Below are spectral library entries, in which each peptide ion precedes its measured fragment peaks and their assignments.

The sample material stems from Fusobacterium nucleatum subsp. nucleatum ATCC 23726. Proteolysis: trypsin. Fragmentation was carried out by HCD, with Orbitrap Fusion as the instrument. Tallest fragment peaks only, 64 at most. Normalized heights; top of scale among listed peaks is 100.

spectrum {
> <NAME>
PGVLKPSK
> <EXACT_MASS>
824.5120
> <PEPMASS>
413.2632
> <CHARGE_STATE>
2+
104.05, 2.9
110.07, 5.0
120.08, 19.2
127.09, 4.0 a2
129.07, 2.0
129.10, 100.0 y1-H2O
130.09, 17.1 y1-NH3
130.10, 2.7
136.08, 16.0
139.09, 2.1
143.12, 4.9
147.11, 23.8 y1
155.08, 13.4 b2
155.12, 1.9
157.06, 2.2
157.10, 3.3
157.13, 6.5
158.09, 2.0
159.09, 2.2
169.13, 2.7
173.13, 5.8
173.46, 2.0
174.09, 3.9
175.12, 6.0
180.10, 2.0
183.11, 3.7
185.17, 14.4
186.12, 6.8
193.10, 3.7
197.13, 2.6
200.14, 2.7
201.12, 3.2
202.08, 4.2
213.16, 3.6
226.16, 1.9 a3
228.13, 2.1
229.12, 4.0
233.13, 2.3
234.15, 4.2 y2
242.19, 8.2
254.15, 8.0 b3
260.20, 1.8
270.18, 2.8 GVL internal
283.14, 4.1
294.18, 7.1
295.19, 7.3
297.16, 3.0
301.15, 2.3
313.19, 4.5 y3-H2O
315.17, 2.2
328.19, 2.3
329.19, 3.4
331.20, 18.3 y3
332.23, 7.2
394.25, 2.2
400.23, 3.0
447.26, 5.3
459.29, 3.2 y4
510.28, 2.3
560.34, 3.2
572.38, 2.0 y5
623.37, 4.1
643.38, 3.5
728.47, 4.7 y7
}
Confidence: 0.99